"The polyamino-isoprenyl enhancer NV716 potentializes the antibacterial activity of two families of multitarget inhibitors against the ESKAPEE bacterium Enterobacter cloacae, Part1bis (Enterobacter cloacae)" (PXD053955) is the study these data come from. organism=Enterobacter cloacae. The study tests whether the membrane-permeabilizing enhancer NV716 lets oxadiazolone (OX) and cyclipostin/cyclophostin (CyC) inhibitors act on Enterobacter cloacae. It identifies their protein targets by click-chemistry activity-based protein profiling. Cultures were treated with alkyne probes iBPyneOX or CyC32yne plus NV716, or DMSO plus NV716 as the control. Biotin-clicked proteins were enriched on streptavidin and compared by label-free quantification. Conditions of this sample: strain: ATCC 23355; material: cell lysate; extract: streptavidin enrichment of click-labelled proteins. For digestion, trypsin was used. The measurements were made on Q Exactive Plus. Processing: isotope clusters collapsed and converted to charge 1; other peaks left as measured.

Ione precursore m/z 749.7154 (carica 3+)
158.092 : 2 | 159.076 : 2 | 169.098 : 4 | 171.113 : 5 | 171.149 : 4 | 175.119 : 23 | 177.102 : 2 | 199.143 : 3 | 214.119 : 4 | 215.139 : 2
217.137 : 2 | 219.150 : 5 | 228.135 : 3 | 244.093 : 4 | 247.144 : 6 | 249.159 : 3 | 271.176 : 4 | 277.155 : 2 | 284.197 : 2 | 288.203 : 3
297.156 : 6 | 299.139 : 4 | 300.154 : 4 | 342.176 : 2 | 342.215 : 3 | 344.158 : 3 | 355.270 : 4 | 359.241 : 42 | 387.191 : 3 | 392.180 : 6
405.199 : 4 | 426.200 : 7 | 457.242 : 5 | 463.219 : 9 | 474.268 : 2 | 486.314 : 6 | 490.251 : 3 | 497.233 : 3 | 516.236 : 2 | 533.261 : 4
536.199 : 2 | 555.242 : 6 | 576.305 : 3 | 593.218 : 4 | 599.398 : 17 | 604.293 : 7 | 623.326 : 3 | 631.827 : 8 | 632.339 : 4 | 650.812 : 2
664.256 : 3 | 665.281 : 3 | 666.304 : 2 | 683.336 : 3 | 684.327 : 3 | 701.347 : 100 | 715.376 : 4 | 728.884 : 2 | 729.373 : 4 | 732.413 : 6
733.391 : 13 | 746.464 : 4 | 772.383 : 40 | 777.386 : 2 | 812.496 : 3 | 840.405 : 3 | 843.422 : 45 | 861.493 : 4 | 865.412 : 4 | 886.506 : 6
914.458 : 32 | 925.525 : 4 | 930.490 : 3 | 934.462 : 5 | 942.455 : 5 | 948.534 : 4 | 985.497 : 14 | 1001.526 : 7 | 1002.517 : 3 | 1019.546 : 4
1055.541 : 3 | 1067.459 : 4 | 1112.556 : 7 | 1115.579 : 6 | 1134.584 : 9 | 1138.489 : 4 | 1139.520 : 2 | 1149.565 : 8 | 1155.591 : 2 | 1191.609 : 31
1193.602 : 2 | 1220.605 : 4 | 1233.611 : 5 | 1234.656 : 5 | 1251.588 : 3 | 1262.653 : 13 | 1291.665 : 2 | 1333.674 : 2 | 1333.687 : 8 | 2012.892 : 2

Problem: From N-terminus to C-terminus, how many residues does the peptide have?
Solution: Length: 22 residues.

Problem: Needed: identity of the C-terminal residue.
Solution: That is lysine (K).

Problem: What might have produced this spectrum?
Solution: KLIMIFDSADGAAAAAPAQEEK, probability 0.99

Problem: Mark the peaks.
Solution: internal SA at 159.076; internal AP at 169.098; internal AAA at 214.119; internal ADG at 244.093; internal PAQ at 297.156; y6-H2O++ at 342.176; b3 at 355.270; y3-H2O at 387.191; y3 at 405.199; internal PAQE at 426.200; internal IFDS at 463.219; b4 at 486.314; y4-NH3 at 516.236; y4 at 533.261; internal PAQEE at 555.242; b5 at 599.398; y5 at 604.293; b12++ at 631.827; y6-H2O at 683.336; y6-NH3 at 684.327; y6 at 701.347; b15-H2O++ at 729.373; b6 at 746.464; y7 at 772.383; y8 at 843.422; b7 at 861.493; y9 at 914.458; b8 at 948.534; y10 at 985.497; b10 at 1134.584; b11 at 1191.609; a12 at 1234.656; b12 at 1262.653; b13 at 1333.687

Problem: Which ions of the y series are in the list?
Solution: y3, y4, y5, y6, y7, y8, y9 and y10.

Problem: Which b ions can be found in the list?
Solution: b3, b4, b5, b6, b7, b8, b10, b11, b12 and b13.

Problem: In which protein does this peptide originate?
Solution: Acetyltransferase component of pyruvate dehydrogenase complex (aceF, A0A330G8K1), residues 69 to 90; it is shared, with other genes numbering 1.

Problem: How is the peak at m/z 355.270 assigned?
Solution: m/z 355.270 is assigned as b3, that is, the first 3 residues (KLI), charge 1+.